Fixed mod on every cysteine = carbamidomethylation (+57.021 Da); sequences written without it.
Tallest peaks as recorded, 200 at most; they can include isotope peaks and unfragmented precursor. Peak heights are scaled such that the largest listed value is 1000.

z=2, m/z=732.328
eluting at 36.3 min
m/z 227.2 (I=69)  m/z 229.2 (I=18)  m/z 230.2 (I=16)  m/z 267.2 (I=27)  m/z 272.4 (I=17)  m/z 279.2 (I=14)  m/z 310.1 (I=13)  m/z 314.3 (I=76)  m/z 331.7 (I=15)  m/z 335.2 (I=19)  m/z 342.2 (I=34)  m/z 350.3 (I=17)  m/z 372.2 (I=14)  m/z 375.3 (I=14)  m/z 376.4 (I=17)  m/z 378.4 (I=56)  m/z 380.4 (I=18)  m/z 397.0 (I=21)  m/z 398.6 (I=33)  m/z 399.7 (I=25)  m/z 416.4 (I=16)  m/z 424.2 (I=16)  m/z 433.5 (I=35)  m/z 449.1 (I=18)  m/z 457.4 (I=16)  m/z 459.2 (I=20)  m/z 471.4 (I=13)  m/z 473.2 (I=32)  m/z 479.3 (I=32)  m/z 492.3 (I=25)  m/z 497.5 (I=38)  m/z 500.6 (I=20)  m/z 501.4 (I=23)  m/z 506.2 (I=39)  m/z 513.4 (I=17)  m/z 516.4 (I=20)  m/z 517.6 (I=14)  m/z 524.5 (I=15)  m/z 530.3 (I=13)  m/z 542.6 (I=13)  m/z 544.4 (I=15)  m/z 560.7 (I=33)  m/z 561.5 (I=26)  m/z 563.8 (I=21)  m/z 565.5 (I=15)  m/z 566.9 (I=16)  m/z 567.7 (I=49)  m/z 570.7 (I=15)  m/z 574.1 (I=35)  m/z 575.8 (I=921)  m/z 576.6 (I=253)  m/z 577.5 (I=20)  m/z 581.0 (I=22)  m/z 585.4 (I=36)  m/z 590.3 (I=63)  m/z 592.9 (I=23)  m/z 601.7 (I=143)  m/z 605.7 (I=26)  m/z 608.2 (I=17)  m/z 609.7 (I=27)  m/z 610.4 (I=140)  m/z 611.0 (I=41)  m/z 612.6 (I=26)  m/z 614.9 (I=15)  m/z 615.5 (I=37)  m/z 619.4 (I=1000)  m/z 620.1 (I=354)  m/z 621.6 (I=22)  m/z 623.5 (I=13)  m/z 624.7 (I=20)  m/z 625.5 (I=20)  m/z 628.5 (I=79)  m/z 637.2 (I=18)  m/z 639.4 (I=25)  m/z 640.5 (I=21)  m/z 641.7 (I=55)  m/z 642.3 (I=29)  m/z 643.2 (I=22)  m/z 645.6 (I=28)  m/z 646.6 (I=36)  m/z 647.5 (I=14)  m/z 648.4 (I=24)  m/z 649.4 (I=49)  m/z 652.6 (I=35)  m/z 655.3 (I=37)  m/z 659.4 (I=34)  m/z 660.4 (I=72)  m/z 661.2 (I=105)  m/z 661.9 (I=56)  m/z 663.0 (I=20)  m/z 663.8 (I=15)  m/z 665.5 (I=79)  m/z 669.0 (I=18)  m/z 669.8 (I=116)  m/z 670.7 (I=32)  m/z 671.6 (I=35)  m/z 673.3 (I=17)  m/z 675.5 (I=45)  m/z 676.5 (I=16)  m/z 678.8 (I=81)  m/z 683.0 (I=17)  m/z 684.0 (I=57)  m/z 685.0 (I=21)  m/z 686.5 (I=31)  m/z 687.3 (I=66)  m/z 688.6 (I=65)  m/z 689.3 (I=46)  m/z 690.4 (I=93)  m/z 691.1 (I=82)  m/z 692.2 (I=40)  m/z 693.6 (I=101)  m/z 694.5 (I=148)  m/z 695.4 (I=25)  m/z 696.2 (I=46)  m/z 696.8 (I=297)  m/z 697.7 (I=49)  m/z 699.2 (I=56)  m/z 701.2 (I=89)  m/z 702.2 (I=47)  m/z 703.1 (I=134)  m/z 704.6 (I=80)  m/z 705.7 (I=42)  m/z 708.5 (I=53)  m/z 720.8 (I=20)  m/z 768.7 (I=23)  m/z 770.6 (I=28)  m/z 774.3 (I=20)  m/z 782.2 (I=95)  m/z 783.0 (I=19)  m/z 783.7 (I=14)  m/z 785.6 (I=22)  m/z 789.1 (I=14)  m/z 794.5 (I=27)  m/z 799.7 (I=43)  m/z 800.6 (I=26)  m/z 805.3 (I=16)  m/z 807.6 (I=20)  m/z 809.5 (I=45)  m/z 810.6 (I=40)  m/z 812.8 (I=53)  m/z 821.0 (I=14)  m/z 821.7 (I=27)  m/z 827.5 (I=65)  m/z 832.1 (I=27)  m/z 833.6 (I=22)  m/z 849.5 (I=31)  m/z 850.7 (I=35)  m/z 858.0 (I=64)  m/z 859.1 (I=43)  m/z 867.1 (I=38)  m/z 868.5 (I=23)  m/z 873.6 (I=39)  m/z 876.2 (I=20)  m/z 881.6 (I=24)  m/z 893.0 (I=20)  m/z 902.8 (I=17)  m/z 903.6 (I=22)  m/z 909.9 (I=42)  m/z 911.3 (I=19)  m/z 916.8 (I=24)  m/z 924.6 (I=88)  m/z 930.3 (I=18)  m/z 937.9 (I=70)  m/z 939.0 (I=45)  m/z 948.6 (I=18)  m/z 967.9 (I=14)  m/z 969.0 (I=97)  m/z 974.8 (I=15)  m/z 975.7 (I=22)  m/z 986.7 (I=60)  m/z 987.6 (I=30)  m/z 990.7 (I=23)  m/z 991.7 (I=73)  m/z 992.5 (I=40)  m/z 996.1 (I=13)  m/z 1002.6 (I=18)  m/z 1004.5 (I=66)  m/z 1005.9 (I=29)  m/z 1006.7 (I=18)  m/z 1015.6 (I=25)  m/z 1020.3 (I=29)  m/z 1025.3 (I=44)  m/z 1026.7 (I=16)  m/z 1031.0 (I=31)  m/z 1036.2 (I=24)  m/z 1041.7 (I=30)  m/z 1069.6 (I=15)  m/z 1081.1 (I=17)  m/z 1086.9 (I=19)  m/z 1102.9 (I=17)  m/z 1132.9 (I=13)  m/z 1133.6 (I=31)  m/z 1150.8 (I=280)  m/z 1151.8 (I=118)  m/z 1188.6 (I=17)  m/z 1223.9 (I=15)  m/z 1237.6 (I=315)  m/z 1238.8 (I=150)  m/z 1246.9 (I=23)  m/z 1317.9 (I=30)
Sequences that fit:
1) LISPEDDGCVCAK 99%
Elemental formula: C59H98N16O23S2
Bond coverage: 7 of 12
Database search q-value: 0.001
Precursor neutral mass: 1462.641 Da
Order not shown by the fragments: P4-E5, C9-V10, C11-A12
Marked peaks: y11 2+ or y5-H2O = 619.4 | y10 2+ = 575.8 | y11 = 1237.6 | y10 = 1150.8 | y11 isotope = 1238.8 | y6 = 694.5 | y10 isotope = 1151.8 | y8 = 924.6 | b3 = 314.3 | b8 = 827.5 | y3 = 378.4 | b12 = 1317.9 | b7 = 770.6 | y6 isotope = 695.4

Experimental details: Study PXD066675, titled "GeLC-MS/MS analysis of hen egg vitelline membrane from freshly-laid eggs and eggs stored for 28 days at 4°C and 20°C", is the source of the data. Species sampled: Gallus gallus. Peptides were generated by digestion with trypsin. Instrument: LTQ Orbitrap Velos. Fragment tolerance: 0.5 m/z.